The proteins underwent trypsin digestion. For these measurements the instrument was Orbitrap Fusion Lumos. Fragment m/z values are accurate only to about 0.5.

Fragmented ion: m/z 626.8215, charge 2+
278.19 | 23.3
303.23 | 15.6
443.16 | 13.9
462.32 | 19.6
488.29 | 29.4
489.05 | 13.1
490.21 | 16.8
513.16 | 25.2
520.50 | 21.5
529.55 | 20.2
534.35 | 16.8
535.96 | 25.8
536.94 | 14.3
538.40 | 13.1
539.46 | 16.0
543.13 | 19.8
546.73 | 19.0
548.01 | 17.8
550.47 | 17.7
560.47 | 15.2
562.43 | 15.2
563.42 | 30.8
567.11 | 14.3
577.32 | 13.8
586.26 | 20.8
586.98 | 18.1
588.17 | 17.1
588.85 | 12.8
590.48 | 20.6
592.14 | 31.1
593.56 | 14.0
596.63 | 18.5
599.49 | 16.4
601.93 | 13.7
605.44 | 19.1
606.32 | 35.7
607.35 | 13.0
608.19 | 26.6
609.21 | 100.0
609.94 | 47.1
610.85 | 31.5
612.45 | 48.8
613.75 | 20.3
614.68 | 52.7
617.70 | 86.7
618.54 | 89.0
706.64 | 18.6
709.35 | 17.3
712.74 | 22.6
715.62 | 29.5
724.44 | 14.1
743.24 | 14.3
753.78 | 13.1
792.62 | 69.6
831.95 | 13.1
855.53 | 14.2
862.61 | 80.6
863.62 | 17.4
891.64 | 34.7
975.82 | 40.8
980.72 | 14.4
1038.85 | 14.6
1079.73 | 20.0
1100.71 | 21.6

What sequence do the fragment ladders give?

Precursor (2+) at m/z 626.8215: neutral mass 1251.628 Da.

In the y series, reading runs from the C-terminus and begins at water plus a proton (19.018):
y2 303.23: +284.21 = a gap, perhaps F + H, or H + M(+15.99), or K/Q + R
y4 529.55: +226.32 = a gap, perhaps E + P, or L/I + L/I
y? 715.62: +186.07 = a gap, perhaps W, or A + D, or E + G, or S + V
y? 862.61: +146.99 = maybe F, or M(+15.99)
y? 975.82: +113.21 = L/I
Taking the last y ion from MH+ leaves 276.82 = a gap, perhaps N + Y

b series, reading in from the N-terminus, initial value a proton (1.007):
b2 278.19: +277.18 = a gap, perhaps N + Y
b4 538.40: +260.21 = a gap, perhaps E + M, or F + L/I, or L/I + M(+15.99), or P + Y
b5 609.21: +70.81 = A
b6 724.44: +115.23 = D

These steps get as far as (277.18 Da)L(146.99 Da)AD(226.32 Da)(284.21 Da), leaving the gaps open. Read L as L or I.

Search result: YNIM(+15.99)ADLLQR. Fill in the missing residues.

277.18 = YN (calculated 277.106)
146.99 = M(+15.99) (calculated 147.035)
226.32 = LL (calculated 226.168)
284.21 = QR (calculated 284.160)
Total: 1251.628 Da calculated, 1251.628 Da from the precursor.

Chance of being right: 99%
Annotated peaks:
278.19 b2
303.23 y2
520.50 b4-H2O
529.55 y4
538.40 b4
609.21 b5
617.70 p-H2O++
715.62 y6
724.44 b6
862.61 y7
863.62 y7 M+1
975.82 y8